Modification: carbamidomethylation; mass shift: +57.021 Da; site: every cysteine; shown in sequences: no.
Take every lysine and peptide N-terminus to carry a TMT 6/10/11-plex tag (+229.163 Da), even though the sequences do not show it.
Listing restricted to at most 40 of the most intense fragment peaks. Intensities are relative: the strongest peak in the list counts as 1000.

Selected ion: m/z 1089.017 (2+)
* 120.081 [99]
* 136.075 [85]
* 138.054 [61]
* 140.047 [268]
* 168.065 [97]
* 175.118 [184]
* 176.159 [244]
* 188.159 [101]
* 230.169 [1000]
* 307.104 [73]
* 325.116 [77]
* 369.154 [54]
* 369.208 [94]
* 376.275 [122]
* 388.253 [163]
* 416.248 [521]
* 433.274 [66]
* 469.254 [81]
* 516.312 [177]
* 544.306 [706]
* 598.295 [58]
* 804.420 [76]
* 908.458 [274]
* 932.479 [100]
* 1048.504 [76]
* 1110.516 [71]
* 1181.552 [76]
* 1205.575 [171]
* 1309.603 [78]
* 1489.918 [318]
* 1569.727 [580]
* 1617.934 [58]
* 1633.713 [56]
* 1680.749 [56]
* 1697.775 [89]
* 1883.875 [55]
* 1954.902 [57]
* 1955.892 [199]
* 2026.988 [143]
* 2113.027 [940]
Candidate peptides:
#1 WQPYQASDVQM[Oxidation]EFFR [0.99]
Molecular formula: C97[13C]4H142N23[15N]O28S
Matched intensity: 60%
Cleavages seen: 8 of 14
Protein match: Dolichyl-diphosphooligosaccharide--protein glycosyltransferase 48 kDa subunit (NEMVEDRAFT_v1g186036, A7S5W3)
Position in protein: 328-342
Organism: Nematostella vectensis
Observed mass: 2176.019 Da
Peak assignments:
* 120.081 [99] (imm F)
* 136.075 [85] (imm Y)
* 138.054 [61] (?)
* 140.047 [268] (?)
* 168.065 [97] (?)
* 175.118 [184] (y1)
* 176.159 [244] (?)
* 188.159 [101] (?)
* 230.169 [1000] (cleaved tag)
* 307.104 [73] (?)
* 325.116 [77] (?)
* 369.154 [54] (?)
* 369.208 [94] (?)
* 376.275 [122] (?)
* 388.253 [163] (a1)
* 416.248 [521] (b1)
* 433.274 [66] (?)
* 469.254 [81] (y3)
* 516.312 [177] (a2)
* 544.306 [706] (b2)
* 598.295 [58] (y4)
* 804.420 [76] (b4)
* 908.458 [274] (y7-CH4SO)
* 932.479 [100] (b5)
* 1048.504 [76] (?)
* 1110.516 [71] (y9-CH4SO)
* 1181.552 [76] (y10-CH4SO)
* 1205.575 [171] (b8)
* 1309.603 [78] (y11-CH4SO)
* 1489.918 [318] (?)
* 1569.727 [580] (y13-CH4SO)
* 1617.934 [58] (?)
* 1633.713 [56] (y13)
* 1680.749 [56] (?)
* 1697.775 [89] (y14-CH4SO)
* 1883.875 [55] (?)
* 1954.902 [57] (?)
* 1955.892 [199] (?)
* 2026.988 [143] (?)
* 2113.027 [940] (?)

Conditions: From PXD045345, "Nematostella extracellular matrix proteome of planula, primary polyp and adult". Origin (species): Nematostella vectensis. The sample: material: decellularized mesoglea (extracellular matrix). The enzyme used for digestion was trypsin. Which instrument? Q Exactive.